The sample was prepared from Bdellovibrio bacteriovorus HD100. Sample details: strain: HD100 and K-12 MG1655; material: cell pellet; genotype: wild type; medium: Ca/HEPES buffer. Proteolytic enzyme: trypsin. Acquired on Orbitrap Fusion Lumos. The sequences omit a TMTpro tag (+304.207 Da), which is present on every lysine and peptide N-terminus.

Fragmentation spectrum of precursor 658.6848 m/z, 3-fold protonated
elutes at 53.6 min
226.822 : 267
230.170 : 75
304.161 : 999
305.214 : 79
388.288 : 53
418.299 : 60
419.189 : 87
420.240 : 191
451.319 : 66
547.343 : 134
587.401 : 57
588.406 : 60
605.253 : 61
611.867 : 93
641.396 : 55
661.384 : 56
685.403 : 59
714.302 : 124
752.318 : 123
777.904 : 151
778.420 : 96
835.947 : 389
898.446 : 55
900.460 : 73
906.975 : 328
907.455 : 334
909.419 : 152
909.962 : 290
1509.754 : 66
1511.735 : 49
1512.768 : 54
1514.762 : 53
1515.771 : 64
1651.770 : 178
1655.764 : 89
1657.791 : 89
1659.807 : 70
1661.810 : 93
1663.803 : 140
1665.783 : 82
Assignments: 304.161 [y(2)], 835.947 [b(9)^2], 420.240 [b(1)], 777.904 [y(10)^2], 547.343 [b(4)^2], 752.318 [y(6)], 778.420 [b(8)^2], 611.867 [b(5)^2], 419.189 [y(3)], 305.214 [tag ion], 900.460 [b(10)^2], 605.253 [y(5)], 685.403 [b(6)^2], 661.384 [b(3)]
Proposed sequence: DLQKEFGEDER
ID confidence: very strong
PTMs: only the fixed ones | Chemical formula: C73[13C]14H138N18[15N]4O29 | Theoretical neutral mass: 1973.0351 Da | Error: -1.3 ppm | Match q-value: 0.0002 | Protein match: Stress response protein (yhbH, Q6MR69) | Location: 331-341 | Precursor neutral mass: 1973.033 Da | Residues whose order the peaks leave open: L2-Q3, G7-E8